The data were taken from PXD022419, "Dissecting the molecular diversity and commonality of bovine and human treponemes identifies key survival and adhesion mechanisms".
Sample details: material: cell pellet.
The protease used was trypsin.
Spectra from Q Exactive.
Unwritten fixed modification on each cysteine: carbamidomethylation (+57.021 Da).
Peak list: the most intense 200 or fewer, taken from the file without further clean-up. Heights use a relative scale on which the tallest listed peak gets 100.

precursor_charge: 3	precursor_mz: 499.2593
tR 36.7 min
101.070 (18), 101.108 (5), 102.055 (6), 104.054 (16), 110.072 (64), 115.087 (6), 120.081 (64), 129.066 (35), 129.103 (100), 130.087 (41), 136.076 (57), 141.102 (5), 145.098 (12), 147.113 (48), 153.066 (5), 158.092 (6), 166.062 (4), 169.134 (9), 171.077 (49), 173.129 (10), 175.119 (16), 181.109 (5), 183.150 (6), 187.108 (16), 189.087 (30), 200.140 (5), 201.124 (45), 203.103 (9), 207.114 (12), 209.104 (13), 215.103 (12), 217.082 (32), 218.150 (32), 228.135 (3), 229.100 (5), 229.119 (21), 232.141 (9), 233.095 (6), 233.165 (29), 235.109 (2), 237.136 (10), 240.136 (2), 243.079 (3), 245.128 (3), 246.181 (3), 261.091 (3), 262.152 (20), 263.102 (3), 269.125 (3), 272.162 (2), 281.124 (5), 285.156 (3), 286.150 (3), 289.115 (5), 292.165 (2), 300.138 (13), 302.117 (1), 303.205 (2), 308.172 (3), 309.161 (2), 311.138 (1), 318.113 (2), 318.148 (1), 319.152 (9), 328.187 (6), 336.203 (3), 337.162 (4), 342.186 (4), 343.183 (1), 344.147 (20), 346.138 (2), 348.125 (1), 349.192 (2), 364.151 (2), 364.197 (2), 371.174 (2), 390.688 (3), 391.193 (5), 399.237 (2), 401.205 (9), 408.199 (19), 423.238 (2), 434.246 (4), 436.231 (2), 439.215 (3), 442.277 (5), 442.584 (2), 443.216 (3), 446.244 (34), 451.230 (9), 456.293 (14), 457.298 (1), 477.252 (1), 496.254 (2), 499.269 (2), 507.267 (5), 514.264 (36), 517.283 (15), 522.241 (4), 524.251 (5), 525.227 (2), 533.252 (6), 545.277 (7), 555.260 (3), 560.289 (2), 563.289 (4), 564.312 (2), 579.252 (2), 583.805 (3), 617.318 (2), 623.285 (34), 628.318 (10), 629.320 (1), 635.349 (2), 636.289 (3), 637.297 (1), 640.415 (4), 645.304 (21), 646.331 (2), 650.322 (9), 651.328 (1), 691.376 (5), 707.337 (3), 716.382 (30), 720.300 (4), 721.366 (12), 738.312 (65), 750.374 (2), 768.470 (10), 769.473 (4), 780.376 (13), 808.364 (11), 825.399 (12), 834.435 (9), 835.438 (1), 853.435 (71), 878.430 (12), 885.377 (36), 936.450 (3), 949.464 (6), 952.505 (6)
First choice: TDIDVVHAQAPMAK - 99%
Calculated monoisotopic mass: 1494.7501 Da | Error: +4.0 ppm | Share of listed intensity explained: 42% | Protein: Elongation factor G (fusA, A0A0B7GWM9) | Position in protein: 640-653 | Precursor neutral mass: 1494.756 Da
Peak assignments: 101.070 [Q immonium] | 101.108 [K immonium] | 104.054 [M immonium] | 110.072 [H immonium] | 129.103 [y1-H2O] | 130.087 [y1-NH3] | 147.113 [y1] | 189.087 [a2] | 200.140 [y2-H2O] | 201.124 [y2-NH3] | 217.082 [b2] | 218.150 [y2] | 300.138 [internal APM] | 308.172 [internal VHA] | 328.187 [internal IDV] | 336.203 [internal VVH] | 337.162 [internal HAQ] | 344.147 [internal DID] | 349.192 [y3] | 371.174 [internal APMA] | 408.199 [internal HAQA] | 436.231 [internal VHAQ] | 443.216 [internal DIDV] | 446.244 [y4] | 451.230 [internal DVVH] | 517.283 [y5] | 583.805 [y11++] | 628.318 [y6-NH3] | 629.320 [y6-NH3 M+1] | 716.382 [y7] | 853.435 [y8] | 952.505 [y9]
Probably mixed in: IFDTMESR (2+), giving 175.119 [y1] | 262.152 [y2] | 391.193 [y3] | 623.285 [y5] | 738.312 [y6] | 885.377 [y7]